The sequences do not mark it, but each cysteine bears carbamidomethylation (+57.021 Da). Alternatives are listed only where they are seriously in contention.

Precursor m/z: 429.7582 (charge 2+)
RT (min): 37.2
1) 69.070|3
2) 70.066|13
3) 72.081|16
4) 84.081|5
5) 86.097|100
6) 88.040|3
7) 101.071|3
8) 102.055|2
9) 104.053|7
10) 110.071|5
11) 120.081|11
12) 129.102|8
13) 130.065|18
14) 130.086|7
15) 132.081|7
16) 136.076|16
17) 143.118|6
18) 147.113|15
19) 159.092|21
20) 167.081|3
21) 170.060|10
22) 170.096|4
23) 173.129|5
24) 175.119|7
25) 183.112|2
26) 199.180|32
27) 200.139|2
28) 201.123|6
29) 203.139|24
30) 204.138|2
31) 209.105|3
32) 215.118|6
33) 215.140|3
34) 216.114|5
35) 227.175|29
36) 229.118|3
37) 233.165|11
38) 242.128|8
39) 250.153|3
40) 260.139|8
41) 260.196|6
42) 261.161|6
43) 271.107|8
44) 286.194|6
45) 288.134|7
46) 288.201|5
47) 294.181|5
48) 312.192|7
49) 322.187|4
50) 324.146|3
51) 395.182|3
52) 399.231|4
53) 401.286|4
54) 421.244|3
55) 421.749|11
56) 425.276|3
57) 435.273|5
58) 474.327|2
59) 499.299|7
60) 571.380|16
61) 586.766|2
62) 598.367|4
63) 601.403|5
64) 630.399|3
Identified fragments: y1 +K (147.11); y2 +L (260.20); y4 +TL (474.33); y5 +P (571.38); y5 2+ (286.19); b2 +WT (288.13); y1-H2O (129.10); y1-NH3 (130.09); a2 (260.14); prec-NH3 2+ (421.24); internal PTL-H2O (294.18); internal PTL (312.19); internal PTLL (425.28); imm. P (70.07); imm. K-NH3 (84.08); imm. L/I (86.10); imm. W (159.09)
Interpretation: WTPTLLK
Certainty: good, 90%
Next best: n/a
Mods: none | Chemical formula: C42H67N9O10 | Mass error: +0.9 ppm | Share of listed intensity explained: 41% | Bond coverage: 4 of 6 | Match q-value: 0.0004 | Protein match: Aldehyde dehydrogenase domain-containing protein (PSYICH_LOCUS13469, A0A9P0GKT8) | Protein positions: 379-385 | Taxon: Psylliodes chrysocephalus

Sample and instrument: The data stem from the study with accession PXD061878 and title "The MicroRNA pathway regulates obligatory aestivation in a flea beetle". Sample from Psylliodes chrysocephalus. Sample conditions: material: whole body, adult females (pool of 4). The digest was prepared with trypsin. Instrument: Q Exactive (fragmentation by HCD).